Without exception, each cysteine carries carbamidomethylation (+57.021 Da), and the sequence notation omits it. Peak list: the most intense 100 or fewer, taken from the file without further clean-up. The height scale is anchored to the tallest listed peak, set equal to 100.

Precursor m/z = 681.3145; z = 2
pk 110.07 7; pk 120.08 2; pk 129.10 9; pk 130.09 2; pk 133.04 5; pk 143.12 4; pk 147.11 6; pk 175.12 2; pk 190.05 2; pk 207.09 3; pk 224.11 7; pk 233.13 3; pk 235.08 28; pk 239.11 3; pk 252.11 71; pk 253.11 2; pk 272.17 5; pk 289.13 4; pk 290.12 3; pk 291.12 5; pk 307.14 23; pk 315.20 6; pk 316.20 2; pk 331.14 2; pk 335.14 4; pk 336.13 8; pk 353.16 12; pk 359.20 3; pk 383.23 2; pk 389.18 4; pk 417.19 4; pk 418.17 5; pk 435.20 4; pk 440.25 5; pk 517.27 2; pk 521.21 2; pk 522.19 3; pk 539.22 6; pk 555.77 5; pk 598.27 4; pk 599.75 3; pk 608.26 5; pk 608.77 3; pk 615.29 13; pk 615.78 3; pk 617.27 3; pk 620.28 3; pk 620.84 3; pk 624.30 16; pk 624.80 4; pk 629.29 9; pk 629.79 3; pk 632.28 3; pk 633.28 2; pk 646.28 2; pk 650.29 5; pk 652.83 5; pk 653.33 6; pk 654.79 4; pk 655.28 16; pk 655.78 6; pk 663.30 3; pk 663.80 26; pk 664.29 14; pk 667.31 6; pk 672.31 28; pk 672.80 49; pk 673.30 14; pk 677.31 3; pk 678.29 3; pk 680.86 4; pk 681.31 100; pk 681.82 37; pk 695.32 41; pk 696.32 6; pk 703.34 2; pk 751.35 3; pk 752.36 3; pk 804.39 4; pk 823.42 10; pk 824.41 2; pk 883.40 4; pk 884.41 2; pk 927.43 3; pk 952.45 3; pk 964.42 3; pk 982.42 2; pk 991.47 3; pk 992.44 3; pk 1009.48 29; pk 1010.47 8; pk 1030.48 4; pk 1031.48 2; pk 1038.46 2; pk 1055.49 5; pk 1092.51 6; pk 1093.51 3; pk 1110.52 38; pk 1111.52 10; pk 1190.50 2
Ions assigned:
y1 +K: 147.11
y2 +C: 307.14
y3 +Q: 435.20
y4 +Y: 598.27
y5 +P: 695.32
y6 +K: 823.42
y7 +E: 952.45
y8 +G: 1009.48
y9 +T: 1110.52
y9^2: 555.77
y10^2 +H: 624.30
b2 +NH: 252.11
b3 +T: 353.16
b5 +GE: 539.22
b6 +K: 667.31
b8 +PY: 927.43
b9 +Q: 1055.49
b10^2 +C: 608.26
y1-18: 129.10
y1-17: 130.09
y2-18: 289.13
y3-18: 417.19
y3-17: 418.17
y5-17: 678.29
y8-18: 991.47
y8-17: 992.44
y9-18: 1092.51
y10-18^2: 615.29
y10-17^2: 615.78
b2-17: 235.08
b3-18: 335.14
b3-17: 336.13
b5-18: 521.21
b5-17: 522.19
b6-17: 650.29
b9-17: 1038.46
b10-17^2: 599.75
a2: 224.11
p-18^2: 672.31
p-17^2: 672.80
p^2: 681.31
int(HT): 239.11
int(PYQ): 389.18
imm. H: 110.07
imm. C(cam): 133.04
b2 iso1: 253.11
b10^2 iso1: 608.77
y10^2 iso1: 624.80
p-17^2 iso1: 673.30
p^2 iso1: 681.82
y5 iso1: 696.32
y6 iso1: 824.41
y8 iso1: 1010.47
y9-18 iso1: 1093.51
y9 iso1: 1111.52
Sequences that fit:
- NHTGEKPYQCK: firm
Theoretical neutral mass: 1360.6194 Da; Bond coverage: 10 of 10; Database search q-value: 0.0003; Residues whose order the peaks leave open: none

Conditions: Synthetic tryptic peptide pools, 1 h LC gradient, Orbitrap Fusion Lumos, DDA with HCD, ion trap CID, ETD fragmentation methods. Recorded for this sample: run type: standard; material: synthetic tryptic peptide pool. Fragmentation: HCD. The peptides are synthetic standards.